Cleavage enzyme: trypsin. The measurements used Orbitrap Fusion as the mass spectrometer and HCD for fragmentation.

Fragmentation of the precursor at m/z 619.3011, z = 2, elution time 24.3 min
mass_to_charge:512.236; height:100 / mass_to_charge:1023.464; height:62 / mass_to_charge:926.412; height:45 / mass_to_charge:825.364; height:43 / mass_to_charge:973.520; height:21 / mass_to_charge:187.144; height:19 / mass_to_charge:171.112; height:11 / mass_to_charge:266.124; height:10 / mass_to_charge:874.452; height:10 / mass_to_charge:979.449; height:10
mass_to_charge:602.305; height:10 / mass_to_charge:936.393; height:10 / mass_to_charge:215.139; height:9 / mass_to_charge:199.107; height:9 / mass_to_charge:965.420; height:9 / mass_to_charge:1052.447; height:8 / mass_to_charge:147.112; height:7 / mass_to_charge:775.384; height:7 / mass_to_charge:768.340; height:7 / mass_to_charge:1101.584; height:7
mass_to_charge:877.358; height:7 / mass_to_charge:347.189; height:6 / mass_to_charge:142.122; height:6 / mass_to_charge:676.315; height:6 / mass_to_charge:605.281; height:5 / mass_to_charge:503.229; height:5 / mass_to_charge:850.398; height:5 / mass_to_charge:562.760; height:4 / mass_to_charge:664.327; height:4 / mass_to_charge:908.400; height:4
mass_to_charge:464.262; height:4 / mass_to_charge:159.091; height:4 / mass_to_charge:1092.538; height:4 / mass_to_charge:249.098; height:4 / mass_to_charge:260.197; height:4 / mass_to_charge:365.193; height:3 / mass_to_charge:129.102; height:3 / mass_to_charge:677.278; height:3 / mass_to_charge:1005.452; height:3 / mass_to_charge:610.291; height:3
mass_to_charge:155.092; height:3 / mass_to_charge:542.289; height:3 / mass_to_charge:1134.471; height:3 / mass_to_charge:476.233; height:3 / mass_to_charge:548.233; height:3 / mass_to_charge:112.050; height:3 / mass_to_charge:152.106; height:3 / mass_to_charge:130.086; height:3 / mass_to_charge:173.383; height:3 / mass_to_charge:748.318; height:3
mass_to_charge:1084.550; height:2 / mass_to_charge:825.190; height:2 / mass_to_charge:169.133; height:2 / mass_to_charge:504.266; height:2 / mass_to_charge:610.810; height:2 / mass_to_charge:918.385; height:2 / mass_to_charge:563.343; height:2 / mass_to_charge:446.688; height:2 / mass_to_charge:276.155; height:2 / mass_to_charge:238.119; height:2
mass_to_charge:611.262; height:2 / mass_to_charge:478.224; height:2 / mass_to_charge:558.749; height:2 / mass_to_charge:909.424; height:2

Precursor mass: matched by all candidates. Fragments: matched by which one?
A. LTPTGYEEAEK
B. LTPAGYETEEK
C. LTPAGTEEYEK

A; LTPTGYEEAEK.

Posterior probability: 99%
Peaks accounted for: y1 = 147.112, y2 = 276.155, y3 = 347.189, y4 = 476.233, y5 = 605.281, y6 = 768.340, y7 = 825.364, y8 = 926.412, y9 = 1023.464, y9 2+ = 512.236, y10 2+ = 562.760, b2 = 215.139, y1-H2O = 129.102, y1-NH3 = 130.086, y8-H2O = 908.400, y9-H2O = 1005.452, y9-H2O 2+ = 503.229, a2 = 187.144, prec-H2O 2+ = 610.291, internal TP-CO = 171.112, internal TP = 199.107, internal PTGYE = 548.233, internal PTGYEE = 677.278